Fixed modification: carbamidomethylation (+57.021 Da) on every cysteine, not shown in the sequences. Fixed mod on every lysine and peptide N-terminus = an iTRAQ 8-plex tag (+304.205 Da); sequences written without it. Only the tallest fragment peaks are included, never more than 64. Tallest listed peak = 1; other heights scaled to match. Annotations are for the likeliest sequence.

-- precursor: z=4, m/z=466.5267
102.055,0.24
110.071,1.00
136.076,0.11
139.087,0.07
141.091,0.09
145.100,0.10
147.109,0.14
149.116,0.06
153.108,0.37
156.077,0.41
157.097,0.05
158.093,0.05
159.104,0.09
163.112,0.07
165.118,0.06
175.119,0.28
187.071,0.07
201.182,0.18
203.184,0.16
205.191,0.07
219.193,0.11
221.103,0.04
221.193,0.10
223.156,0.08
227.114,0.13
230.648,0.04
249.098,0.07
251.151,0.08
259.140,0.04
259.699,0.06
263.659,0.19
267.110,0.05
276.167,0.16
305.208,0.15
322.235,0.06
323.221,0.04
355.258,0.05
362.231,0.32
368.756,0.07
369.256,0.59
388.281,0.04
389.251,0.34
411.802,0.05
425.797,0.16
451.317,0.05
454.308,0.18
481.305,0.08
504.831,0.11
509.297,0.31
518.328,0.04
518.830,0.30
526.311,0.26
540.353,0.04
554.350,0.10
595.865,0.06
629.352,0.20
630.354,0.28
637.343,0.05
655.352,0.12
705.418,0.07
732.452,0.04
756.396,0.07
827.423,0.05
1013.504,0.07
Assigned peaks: 175.119 = y1 +R, 276.167 = y2 +T, 389.251 = y3 +L, 526.311 = y4 +H, 263.659 = y4++, 655.352 = y5 +E, 756.396 = y6 +T, 827.423 = y7 +A, 1013.504 = y9 +GE, 369.256 = b1++ +K, 425.797 = b2++ +I, 454.308 = b3++ +G, 518.830 = b4++ +E, 554.350 = b5++ +A, 158.093 = y1-NH3, 259.140 = y2-NH3, 637.343 = y5-H2O, 595.865 = b6-H2O++, 187.071 = GE internal, 223.156 = HL-CO internal, 249.098 = EH-H2O internal, 251.151 = HL internal, 267.110 = EH internal, 102.055 = imm(E), 110.071 = imm(H)
Candidate sequences: {"KIGEATEHLTR": "high"}
Modified residues: only the fixed ones
Molecular formula: C67[13C]14H139N23[15N]2O24
Monoisotopic mass: 1862.0835 Da
Mass error: -3.1 ppm
Neutral mass: 1862.078 Da
Order not shown by the fragments: none

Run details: Species sampled: Capra hircus. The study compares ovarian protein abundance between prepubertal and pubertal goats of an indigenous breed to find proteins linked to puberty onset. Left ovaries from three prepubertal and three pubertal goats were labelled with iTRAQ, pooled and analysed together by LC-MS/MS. Sample details: strain: Anhui white goat; material: ovary; itraq mix: prepubertal and pubertal ovaries. Protease used: trypsin. Data acquired on Q Exactive HF.